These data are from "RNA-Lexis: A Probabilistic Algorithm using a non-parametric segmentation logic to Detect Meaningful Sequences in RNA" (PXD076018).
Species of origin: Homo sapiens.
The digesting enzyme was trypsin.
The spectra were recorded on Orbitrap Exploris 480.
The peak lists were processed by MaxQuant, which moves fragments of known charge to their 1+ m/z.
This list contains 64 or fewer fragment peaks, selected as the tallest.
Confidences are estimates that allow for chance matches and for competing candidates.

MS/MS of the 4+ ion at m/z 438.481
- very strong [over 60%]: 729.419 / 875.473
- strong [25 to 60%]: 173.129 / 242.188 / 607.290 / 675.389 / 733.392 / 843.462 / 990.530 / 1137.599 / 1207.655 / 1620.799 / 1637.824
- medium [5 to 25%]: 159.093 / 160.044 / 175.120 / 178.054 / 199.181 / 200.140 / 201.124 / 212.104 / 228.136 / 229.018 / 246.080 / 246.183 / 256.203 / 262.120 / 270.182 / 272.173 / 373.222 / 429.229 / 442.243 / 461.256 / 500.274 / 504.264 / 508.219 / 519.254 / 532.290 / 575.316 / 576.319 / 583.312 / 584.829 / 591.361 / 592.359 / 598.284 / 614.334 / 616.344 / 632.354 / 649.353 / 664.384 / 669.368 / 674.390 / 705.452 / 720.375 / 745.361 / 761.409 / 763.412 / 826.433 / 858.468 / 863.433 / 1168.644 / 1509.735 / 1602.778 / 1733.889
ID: LKEENFFNPKEEVK (99%)
Mods: none | Formula: C80H123N19O25 | Theoretical neutral mass: 1749.8938 Da | Cleavages seen: 9 of 13 | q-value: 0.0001 | Source protein: Insulin-like growth factor 2 mRNA-binding protein 2 (IGF2BP2, Q9Y6M1) | Location: 496-509 | Species: Homo sapiens
Peak annotations: 242.19 b2+, 246.18 y2+, 500.27 b4+, 504.26 y4+, 583.31 PKEEV internal, 729.42 y6+, 826.43 y7-NH3+, 843.46 y7+, 990.53 y8+, 1137.60 y9+, 1509.74 y12+, 1620.80 y13-NH3+, 1637.82 y13+